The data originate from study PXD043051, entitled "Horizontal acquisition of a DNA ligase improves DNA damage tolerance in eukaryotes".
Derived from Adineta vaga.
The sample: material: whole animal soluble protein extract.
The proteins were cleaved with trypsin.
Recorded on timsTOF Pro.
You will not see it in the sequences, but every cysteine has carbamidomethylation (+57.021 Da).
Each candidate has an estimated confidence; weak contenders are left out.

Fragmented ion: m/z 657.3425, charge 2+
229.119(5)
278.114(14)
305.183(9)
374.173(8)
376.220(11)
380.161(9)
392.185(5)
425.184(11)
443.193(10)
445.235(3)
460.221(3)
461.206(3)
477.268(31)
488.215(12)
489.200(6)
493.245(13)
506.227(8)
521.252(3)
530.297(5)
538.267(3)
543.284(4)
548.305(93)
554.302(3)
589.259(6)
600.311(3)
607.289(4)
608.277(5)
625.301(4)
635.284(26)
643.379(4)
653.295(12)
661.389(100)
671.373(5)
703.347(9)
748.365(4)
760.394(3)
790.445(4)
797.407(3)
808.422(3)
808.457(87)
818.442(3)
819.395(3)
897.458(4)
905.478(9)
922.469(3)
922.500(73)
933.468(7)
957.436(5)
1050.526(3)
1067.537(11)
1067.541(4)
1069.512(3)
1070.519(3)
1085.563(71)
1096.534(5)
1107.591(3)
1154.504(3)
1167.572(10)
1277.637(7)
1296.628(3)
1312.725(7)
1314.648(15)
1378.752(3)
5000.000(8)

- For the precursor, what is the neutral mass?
  1312.670 Da, i.e. (m/z − 1.00728) × 2.

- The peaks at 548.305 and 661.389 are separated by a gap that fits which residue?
  The spacing of 113.084 matches leucine or isoleucine (L/I), whose residue mass is 113.084.

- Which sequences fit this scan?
  EVYNFLATASAK
Reliability: 99%
Close rivals: -

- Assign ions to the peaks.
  {"b2": 229.119, "internal-YN": 278.114, "y3": 305.183, "b3-H2O": 374.173, "y4": 376.220, "b3": 392.185, "internal-YNF": 425.184, "y5": 477.268, "b4-H2O": 488.215, "b4-NH3": 489.200, "b4": 506.227, "y6-H2O": 530.297, "internal-YNFL": 538.267, "y10 2+": 543.284, "y6": 548.305, "a5": 625.301, "b5-H2O": 635.284, "y7-H2O": 643.379, "b5": 653.295, "y7": 661.389, "b6-H2O": 748.365, "y8-H2O": 790.445, "y8": 808.457, "y9-NH3": 905.478, "y9": 922.500, "y10": 1085.563, "b10": 1096.534, "b11": 1167.572}